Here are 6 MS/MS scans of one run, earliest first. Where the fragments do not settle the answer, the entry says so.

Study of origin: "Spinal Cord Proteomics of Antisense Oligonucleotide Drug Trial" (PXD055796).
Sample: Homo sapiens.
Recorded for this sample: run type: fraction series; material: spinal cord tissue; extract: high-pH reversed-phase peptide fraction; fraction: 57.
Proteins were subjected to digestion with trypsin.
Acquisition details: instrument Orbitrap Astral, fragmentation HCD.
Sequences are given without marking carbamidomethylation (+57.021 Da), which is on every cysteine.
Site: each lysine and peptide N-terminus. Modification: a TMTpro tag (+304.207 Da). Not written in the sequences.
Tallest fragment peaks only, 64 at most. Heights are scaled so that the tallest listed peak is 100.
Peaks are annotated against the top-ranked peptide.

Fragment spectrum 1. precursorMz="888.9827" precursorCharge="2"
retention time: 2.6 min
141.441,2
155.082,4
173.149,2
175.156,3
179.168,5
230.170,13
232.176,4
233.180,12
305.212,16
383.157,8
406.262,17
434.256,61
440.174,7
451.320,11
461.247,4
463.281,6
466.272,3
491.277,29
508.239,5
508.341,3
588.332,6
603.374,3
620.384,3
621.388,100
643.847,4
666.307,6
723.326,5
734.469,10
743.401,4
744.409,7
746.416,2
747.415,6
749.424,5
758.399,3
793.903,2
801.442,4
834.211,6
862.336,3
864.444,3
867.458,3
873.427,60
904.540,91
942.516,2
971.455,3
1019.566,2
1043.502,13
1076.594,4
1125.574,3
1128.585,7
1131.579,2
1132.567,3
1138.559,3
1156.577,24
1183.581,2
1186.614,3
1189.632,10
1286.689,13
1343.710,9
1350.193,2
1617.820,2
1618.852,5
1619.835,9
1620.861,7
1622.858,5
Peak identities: 451.320 -> y1, 508.341 -> y2, 621.388 -> y3, 734.469 -> y4, 904.540 -> y6, 1019.566 -> y7, 1076.594 -> y8, 1189.632 -> y9, 1286.689 -> y10, 643.847 -> y10^2, 1343.710 -> y11, 434.256 -> b1, 491.277 -> b2, 588.332 -> b3, 758.399 -> b5, 873.427 -> b6, 1043.502 -> b8, 1156.577 -> b9, 603.374 -> y3-18, 1138.559 -> b9-18, 406.262 -> a1, 463.281 -> a2, 1128.585 -> a9, 155.082 -> int GP, 383.157 -> int PP[Oxidation]GD, 305.212 -> whole tag
Leading candidate: EGPP[Oxidation]GDP[Oxidation]GLP[Oxidation]GK
Conf.: 75%
Other candidates: none of these 25%

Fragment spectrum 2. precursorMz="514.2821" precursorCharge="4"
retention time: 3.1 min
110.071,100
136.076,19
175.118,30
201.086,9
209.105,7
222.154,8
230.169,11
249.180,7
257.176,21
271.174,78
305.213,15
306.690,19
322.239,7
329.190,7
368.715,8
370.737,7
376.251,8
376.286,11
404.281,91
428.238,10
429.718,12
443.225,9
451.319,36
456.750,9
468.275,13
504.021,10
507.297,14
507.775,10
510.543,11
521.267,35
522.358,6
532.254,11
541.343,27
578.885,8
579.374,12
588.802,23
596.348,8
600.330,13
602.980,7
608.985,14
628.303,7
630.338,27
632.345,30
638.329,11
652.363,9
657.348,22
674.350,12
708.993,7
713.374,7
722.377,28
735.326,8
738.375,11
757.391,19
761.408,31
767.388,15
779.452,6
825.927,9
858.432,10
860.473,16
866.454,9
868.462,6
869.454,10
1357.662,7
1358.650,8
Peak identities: 451.319 -> y1, 522.358 -> y2, 579.374 -> y3, 779.452 -> y5, 600.330 -> y9^2, 657.348 -> y10^2, 757.391 -> y12^2, 825.927 -> y13^2, 404.281 -> b1, 541.343 -> b2, 271.174 -> b2^2, 306.690 -> b3^2, 428.238 -> b5^2, 456.750 -> b6^2, 532.254 -> b7^2, 588.802 -> b8^2, 638.329 -> b9^2, 738.375 -> b11^2, 713.374 -> y11-17^2, 376.286 -> a1, 201.086 -> int AE, 209.105 -> int HA, 110.071 -> H immonium, 305.213 -> whole tag
Leading candidate: VHAENGELVAEGAK with a sodium ion in place of a proton (+21.982 Da); the site is not settled
Conf.: 90%
Other candidates: nothing close
From protein: Dihydropyrimidinase-related protein 5 (DPYSL5, Q9BPU6)

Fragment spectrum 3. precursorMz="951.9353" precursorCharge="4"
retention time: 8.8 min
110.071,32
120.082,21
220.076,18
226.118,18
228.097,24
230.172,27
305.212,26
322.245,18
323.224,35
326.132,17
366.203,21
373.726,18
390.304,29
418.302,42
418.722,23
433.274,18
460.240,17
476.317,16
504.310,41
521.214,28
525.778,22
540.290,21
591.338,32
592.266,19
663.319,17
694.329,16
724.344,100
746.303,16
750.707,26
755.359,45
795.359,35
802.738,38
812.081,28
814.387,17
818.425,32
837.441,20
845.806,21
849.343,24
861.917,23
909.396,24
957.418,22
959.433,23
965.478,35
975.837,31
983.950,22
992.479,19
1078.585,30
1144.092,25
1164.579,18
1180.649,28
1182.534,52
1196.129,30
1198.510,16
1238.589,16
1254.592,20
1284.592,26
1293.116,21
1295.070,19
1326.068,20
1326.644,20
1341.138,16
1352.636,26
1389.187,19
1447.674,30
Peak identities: 957.418 -> y8, 1182.534 -> y10, 1447.674 -> y13, 724.344 -> y13^2, 433.274 -> b1, 504.310 -> b2, 591.338 -> b3, 965.478 -> b7, 1078.585 -> b8, 1238.589 -> b9, 818.425 -> b6-18, 476.317 -> a2, 120.082 -> F immonium, 305.212 -> whole tag
Leading candidate: QASTGSELCSPSPGSGSFGEEPPAPQYTGPFCGR via the M+1 peak
Conf.: 90%
Other candidates: nothing close
Intensity explained: 29%; From protein: SAM and SH3 domain-containing protein 3 (SASH3, O75995)

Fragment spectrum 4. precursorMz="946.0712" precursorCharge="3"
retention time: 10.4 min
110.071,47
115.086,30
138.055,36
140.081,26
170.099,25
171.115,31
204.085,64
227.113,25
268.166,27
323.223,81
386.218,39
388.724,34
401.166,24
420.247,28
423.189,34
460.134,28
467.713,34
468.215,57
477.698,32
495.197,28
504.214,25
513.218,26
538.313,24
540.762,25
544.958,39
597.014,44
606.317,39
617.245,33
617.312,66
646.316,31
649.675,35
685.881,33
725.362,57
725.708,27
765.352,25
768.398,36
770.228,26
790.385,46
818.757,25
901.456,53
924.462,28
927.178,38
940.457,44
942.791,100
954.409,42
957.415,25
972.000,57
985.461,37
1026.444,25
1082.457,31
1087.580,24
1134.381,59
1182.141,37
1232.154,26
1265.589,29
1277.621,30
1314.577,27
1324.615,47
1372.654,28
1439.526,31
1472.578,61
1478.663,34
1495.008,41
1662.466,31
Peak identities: 770.228 -> y5, 606.317 -> b3, 954.409 -> b6, 1082.457 -> b8
Leading candidate: GEDGMCAGPLAGPALTFDDCCCR via the M+2 peak
Conf.: 60%
Other candidates: none of these 40%

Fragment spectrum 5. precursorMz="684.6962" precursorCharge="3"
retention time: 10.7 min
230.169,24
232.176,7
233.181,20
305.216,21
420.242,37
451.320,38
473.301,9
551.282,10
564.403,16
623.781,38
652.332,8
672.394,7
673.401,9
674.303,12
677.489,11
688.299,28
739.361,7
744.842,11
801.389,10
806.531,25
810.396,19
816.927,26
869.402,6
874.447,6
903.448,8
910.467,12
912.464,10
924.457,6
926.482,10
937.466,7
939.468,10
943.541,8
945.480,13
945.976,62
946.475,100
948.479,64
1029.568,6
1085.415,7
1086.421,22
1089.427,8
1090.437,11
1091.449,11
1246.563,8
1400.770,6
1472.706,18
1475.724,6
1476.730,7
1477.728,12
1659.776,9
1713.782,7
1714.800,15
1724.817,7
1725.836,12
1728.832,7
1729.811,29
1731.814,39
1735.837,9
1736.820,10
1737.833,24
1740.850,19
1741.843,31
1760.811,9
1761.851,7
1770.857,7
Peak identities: 451.320 -> y1, 564.403 -> y2, 677.489 -> y3, 806.531 -> y4, 943.541 -> y5, 1400.770 -> y9, 816.927 -> y11^2, 420.242 -> b1, 551.282 -> b2, 652.332 -> b3, 739.361 -> b4, 1246.563 -> b8, 305.216 -> whole tag
Leading candidate: DMTSEQLDEILK plus a sodium ion in place of a proton (+21.982 Da), site not determined
Conf.: 90%
Other candidates: nothing close
From protein: Sodium/potassium-transporting ATPase subunit alpha-2 (ATP1A2, P50993)

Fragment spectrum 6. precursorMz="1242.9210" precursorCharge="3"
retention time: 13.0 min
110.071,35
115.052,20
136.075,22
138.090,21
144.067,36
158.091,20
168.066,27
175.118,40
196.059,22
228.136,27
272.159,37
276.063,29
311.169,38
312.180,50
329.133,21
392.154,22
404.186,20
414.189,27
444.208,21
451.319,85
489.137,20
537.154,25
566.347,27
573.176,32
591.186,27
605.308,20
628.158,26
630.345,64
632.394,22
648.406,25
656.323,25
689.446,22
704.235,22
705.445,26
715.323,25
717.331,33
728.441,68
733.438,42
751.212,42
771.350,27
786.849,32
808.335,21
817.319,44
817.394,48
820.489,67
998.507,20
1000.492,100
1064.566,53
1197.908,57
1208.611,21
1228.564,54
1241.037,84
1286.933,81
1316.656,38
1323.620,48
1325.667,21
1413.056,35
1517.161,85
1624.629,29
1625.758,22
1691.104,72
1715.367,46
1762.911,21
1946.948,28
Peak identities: 175.118 -> y1, 312.180 -> y2, 1316.656 -> y12, 1946.948 -> y18, 632.394 -> b3, 733.438 -> b4, 820.489 -> b5, 1208.611 -> b9, 1323.620 -> b10, 158.091 -> y1-17, 656.323 -> y5-17, 771.350 -> y6-17, 1000.492 -> y19-18^2, 705.445 -> a4, 272.159 -> int LGT, 110.071 -> H immonium
Leading candidate: EVVTSEDGSDCPEAMDLGTLSGIGTLDGFR[Deamidated]HR
Conf.: 20%
Other candidates: EVVTSEDGSDCPEAMDLGTLSGIGTLDGFRHR via the M+1 peak 5%; none of these 75%
The extra dalton could be deamidation or an isotope peak.